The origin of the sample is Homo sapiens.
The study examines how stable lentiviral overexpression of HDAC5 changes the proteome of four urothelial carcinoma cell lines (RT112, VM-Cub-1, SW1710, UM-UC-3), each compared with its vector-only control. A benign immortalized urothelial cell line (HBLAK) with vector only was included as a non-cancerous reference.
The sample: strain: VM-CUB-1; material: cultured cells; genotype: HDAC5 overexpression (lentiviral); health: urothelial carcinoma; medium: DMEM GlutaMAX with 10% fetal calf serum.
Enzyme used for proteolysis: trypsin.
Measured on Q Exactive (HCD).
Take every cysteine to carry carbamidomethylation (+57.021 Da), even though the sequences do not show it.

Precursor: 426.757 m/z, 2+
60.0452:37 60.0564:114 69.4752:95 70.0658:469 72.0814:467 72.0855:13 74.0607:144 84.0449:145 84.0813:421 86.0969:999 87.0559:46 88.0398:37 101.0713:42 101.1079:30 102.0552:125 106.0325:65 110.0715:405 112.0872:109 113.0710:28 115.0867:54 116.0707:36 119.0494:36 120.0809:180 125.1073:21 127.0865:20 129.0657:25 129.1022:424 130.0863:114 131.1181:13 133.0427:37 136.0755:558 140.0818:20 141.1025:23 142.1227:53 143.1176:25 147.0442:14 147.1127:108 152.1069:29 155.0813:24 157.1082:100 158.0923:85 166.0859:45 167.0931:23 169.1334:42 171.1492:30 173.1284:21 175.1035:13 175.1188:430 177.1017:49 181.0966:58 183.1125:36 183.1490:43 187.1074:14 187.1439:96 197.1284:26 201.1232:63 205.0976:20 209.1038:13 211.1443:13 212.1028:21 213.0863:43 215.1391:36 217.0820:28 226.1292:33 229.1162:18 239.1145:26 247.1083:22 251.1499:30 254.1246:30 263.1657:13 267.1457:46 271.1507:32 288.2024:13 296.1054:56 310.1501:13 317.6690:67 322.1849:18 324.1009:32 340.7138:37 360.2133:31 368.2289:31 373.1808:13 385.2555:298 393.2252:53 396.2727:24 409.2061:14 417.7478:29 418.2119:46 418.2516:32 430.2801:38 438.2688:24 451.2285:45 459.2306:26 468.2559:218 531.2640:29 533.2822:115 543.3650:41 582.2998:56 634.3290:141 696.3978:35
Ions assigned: 175.1188 = y1 +R; 288.2024 = y2 +I; 385.2555 = y3 +P; 696.3978 = y6 +PVD; 468.2559 = b4; 157.1082 = y1-H2O; 158.0923 = y1-NH3; 368.2289 = y3-NH3; 451.2285 = b4-NH3; 417.7478 = parent-H2O++; 409.2061 = internal-PVDP; 70.0658 = imm. P; 72.0814 = imm. V; 86.0969 = imm. L/I; 88.0398 = imm. D; 112.0872 = imm. R-NH3
Best candidate: RPVDPIR (good)
PTMs: none; Molecular formula: C37H65N13O10; Theoretical neutral mass: 851.4977 Da; Explained intensity: 39%; Protein: ATP-dependent RNA helicase SUPV3L1, mitochondrial (SUPV3L1, Q8IYB8); Protein's organism: Homo sapiens; Observed mass: 851.499 Da; Residues whose order the peaks leave open: P2-D4